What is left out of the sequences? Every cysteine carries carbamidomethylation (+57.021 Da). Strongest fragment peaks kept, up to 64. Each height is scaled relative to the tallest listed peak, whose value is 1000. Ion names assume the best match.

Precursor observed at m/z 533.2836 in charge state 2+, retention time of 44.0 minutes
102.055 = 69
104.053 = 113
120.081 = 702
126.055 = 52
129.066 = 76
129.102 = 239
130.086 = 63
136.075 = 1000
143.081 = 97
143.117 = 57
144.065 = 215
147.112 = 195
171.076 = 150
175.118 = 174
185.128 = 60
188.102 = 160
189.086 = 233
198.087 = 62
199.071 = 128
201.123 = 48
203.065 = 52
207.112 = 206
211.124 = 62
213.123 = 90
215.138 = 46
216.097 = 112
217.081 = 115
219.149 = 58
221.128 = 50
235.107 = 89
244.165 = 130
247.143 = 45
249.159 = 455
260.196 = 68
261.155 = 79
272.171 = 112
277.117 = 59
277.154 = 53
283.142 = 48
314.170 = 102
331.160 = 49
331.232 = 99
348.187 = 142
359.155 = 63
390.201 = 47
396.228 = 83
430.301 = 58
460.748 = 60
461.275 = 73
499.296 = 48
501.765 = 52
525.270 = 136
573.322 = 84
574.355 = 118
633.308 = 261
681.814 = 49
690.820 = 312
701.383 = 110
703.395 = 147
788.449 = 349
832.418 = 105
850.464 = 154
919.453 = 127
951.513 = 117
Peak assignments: 147.112 = y1+ +K, 261.155 = y2+ +N, 348.187 = y3+ +S, 461.275 = y4+ +L, 574.355 = y5+ +L, 703.395 = y6+ +E, 850.464 = y7+ +F, 951.513 = y8+ +T, 216.097 = b2+ +NT, 919.453 = b8+, 129.102 = y1-H2O+, 130.086 = y1-NH3+, 331.160 = y3-NH3+, 198.087 = b2-H2O+, 199.071 = b2-NH3+, 188.102 = a2+, 390.201 = int(FEL), 102.055 = immonium E, 120.081 = immonium F
Candidate peptides: {"NTFELLSNK": 0.99}
Modifications: none
Calculated monoisotopic mass: 1064.5502 Da
Precursor mass error: +2.3 ppm
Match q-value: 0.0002
Observed mass: 1064.553 Da
Order not shown by the fragments: none

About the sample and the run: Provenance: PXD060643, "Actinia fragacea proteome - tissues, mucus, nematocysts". The material is from Actinia fragacea. The sample: material: nematocysts; extract: SDT buffer protein extract, trypsin digest. The sample was digested using trypsin. Spectra were acquired on Q Exactive HF.